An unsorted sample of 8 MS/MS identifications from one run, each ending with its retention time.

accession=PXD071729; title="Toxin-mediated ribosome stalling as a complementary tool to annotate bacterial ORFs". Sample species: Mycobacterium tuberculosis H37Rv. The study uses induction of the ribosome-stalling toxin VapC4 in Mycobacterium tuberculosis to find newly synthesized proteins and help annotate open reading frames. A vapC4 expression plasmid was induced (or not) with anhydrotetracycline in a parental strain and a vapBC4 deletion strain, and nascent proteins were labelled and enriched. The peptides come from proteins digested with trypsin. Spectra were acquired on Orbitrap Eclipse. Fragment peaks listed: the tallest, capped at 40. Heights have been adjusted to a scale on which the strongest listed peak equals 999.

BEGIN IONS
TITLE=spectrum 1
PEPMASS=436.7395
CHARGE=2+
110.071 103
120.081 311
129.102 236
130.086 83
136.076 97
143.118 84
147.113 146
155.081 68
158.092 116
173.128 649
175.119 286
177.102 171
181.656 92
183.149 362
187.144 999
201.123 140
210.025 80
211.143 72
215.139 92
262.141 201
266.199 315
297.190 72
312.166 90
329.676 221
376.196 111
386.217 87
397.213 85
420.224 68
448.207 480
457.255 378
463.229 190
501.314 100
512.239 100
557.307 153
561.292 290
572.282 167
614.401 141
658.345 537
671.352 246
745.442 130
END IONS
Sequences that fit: {"TLPIGEDK": 0.99}
Interpreted peaks: 147.11 [y1 +K], 262.14 [y2 +D], 448.21 [y4 +GE], 561.29 [y5 +I], 658.35 [y6 +P], 329.68 [y6++], 386.22 [y7++ +L], 215.14 [b2 +TL], 129.10 [y1-H2O], 130.09 [y1-NH3], 187.14 [a2], 397.21 [int(PIGE)], 512.24 [int(PIGED)]
RT (min): 42.8

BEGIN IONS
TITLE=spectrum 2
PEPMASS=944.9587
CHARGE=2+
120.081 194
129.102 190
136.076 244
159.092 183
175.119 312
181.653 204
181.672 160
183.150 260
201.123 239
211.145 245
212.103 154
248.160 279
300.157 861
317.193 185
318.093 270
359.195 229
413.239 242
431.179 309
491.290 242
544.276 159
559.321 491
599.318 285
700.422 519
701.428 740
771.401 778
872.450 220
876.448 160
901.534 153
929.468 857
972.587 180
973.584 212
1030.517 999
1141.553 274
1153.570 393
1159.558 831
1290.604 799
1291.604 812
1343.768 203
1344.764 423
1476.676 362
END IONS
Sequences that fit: {"ADLIWMETGTPDLEAAR": 0.99}
Interpreted peaks: 175.12 [y1 +R], 317.19 [y3 +AA], 559.32 [y5 +LE], 771.40 [y7 +PD], 872.45 [y8 +T], 929.47 [y9 +G], 1030.52 [y10 +T], 1159.56 [y11 +E], 1290.60 [y12 +M], 1476.68 [y13 +W], 300.16 [b3 +ADL], 413.24 [b4 +I], 599.32 [b5 +W], 1141.55 [y11-H2O], 159.09 [imm. W], 1291.60 [y12 13C]
RT (min): 100.0

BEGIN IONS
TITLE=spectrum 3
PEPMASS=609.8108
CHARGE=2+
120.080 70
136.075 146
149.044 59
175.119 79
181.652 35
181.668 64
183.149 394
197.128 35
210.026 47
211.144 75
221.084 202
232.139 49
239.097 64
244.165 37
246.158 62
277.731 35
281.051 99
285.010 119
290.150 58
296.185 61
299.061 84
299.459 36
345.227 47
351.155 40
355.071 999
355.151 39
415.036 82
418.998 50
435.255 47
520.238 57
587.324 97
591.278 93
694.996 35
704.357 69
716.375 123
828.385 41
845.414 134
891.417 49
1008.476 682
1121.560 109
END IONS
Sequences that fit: {"PIYEENQLGR": 0.99}
Interpreted peaks: 175.12 [y1 +R], 232.14 [y2 +G], 345.23 [y3 +L], 587.32 [y5 +NQ], 716.38 [y6 +E], 845.41 [y7 +E], 1008.48 [y8 +Y], 1121.56 [y9 +I], 211.14 [b2 +PI], 828.39 [y7-NH3], 183.15 [a2], 136.08 [imm. Y]
RT (min): 51.4

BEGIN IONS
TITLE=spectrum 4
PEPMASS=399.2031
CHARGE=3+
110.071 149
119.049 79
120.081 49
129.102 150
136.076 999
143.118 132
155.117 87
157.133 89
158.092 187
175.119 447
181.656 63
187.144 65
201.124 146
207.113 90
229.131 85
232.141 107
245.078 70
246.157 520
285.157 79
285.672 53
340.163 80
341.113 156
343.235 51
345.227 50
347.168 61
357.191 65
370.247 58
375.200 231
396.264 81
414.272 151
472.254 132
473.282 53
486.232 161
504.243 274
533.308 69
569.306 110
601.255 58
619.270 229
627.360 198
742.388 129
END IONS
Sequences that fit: {"KTIAYDEEAR": 0.99}
Interpreted peaks: 175.12 [y1 +R], 246.16 [y2 +A], 375.20 [y3 +E], 504.24 [y4 +E], 619.27 [y5 +D], 343.24 [b3 +KTI], 414.27 [b4 +A], 158.09 [y1-NH3], 229.13 [y2-NH3], 357.19 [y3-H2O], 486.23 [y4-H2O], 601.26 [y5-H2O], 396.26 [b4-H2O], 245.08 [int(DE)], 136.08 [imm. Y]
RT (min): 31.1

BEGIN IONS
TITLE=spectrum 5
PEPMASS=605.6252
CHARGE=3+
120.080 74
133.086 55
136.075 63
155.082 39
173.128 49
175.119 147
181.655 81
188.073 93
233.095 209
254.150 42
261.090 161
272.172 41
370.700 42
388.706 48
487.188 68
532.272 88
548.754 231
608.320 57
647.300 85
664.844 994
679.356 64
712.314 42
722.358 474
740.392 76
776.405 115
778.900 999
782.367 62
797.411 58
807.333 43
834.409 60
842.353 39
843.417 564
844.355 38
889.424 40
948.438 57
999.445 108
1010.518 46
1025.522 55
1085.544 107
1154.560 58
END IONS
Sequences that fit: {"M[Oxidation]E[Dehydrated]IDSRPVEIDEVER": 0.90}
Interpreted peaks: 175.12 [y1 +R], 532.27 [y4 +EVE], 647.30 [y5 +D], 889.42 [y7 +EI], 1085.54 [y9 +PV], 664.84 [y11++ +SR], 722.36 [y12++ +D], 778.90 [y13++ +I], 834.41 [y14++ +E[Dehydrated]], 487.19 [b4], 712.31 [b6-H2O]
RT (min): 72.4

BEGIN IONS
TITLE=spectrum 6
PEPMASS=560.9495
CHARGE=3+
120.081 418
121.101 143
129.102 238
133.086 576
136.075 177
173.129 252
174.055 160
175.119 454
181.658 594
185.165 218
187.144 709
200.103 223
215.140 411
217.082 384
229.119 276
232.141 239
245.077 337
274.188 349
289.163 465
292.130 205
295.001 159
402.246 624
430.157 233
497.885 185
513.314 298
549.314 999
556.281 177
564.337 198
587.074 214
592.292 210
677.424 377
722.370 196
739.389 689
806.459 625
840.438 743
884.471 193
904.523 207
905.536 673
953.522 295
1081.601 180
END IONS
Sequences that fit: {"DEQGVAQLTW[Trp->Kynurenin]FLGGR": 0.90}
Interpreted peaks: 175.12 [y1 +R], 232.14 [y2 +G], 289.16 [y3 +G], 402.25 [y4 +L], 549.31 [y5 +F], 739.39 [y6 +W[Trp->Kynurenin]], 840.44 [y7 +T], 953.52 [y8 +L], 245.08 [b2 +DE], 430.16 [b4 +QG], 722.37 [y6-NH3], 217.08 [a2], 187.14 [int(LT-CO)], 200.10 [int(AQ)], 215.14 [int(LT)], 292.13 [int(TW[Trp->Kynurenin])], 120.08 [imm. F]
RT (min): 107.3

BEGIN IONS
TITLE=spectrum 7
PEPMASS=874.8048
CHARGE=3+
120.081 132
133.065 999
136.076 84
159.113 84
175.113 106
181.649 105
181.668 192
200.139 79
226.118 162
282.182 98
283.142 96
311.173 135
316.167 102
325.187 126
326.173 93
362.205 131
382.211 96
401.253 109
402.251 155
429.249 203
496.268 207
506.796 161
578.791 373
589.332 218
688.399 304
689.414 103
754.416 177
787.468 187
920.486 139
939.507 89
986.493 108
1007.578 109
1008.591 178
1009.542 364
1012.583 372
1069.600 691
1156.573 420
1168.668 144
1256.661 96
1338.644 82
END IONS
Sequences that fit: {"FPALPLDPSAM[Oxidation]VAQVGPQVVNINTK": 0.99}
Interpreted peaks: 362.21 [y3 +NTK], 589.33 [y5 +NI], 688.40 [y6 +V], 787.47 [y7 +V], 1012.58 [y9 +PQ], 506.80 [y9++], 1069.60 [y10 +G], 1168.67 [y11 +V], 316.17 [b3 +FPA], 429.25 [b4 +L], 754.42 [b7 +PLD], 1009.54 [b10 +PSA], 1156.57 [b11 +M[Oxidation]], 920.49 [b9-H2O], 401.25 [a4], 226.12 [int(PQ)], 282.18 [int(PAL)], 283.14 [int(GPQ)], 325.19 [int(PQV)], 326.17 [int(PLD)], 382.21 [int(QVGP)], 120.08 [imm. F]
RT (min): 104.7

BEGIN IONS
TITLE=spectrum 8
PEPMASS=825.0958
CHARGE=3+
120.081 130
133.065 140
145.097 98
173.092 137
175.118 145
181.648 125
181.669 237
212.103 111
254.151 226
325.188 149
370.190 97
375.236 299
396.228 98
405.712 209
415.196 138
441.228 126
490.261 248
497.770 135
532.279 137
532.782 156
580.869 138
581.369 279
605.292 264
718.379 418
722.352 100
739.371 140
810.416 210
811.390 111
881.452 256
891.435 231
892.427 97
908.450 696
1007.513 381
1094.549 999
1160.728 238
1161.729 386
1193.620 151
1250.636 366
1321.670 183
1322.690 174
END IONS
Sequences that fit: {"TAQNPNLAALSAAGVSVW[Trp->Kynurenin]LDDLSR": 0.90}
Interpreted peaks: 175.12 [y1 +R], 375.24 [y3 +LS], 490.26 [y4 +D], 605.29 [y5 +D], 718.38 [y6 +L], 908.45 [y7 +W[Trp->Kynurenin]], 1007.51 [y8 +V], 1094.55 [y9 +S], 1193.62 [y10 +V], 1250.64 [y11 +G], 1321.67 [y12 +A], 173.09 [b2 +TA], 415.20 [b4 +QN], 739.37 [b7 +PNL], 810.42 [b8 +A], 881.45 [b9 +A], 891.44 [y7-NH3], 722.35 [b7-NH3], 145.10 [a2], 212.10 [int(NP)], 325.19 [int(PNL)]
RT (min): 117.6